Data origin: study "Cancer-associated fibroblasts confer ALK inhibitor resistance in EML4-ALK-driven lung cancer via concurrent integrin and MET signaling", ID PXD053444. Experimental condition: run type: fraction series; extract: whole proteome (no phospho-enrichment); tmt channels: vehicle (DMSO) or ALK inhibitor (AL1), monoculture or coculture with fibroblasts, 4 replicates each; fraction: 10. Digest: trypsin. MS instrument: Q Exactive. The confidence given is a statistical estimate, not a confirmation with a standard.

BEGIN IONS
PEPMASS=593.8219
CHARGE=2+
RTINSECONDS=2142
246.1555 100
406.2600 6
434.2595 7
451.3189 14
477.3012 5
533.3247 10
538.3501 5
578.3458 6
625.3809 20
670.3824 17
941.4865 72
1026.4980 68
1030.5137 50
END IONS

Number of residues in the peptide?
The peptide has 8 residues.

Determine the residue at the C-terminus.
Arginine, i.e. R.

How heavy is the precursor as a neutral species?
The calculation (m/z − 1.00728) × 2 returns 1185.629 Da.

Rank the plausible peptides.
[TMTpro]-TATFTDAR
Estimated confidence: fairly confident
Runners-up: none found

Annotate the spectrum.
{"246.1555": "y2", "406.2600": "b1", "477.3012": "b2", "578.3458": "b3", "941.4865": "b6"}

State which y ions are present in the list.
y2.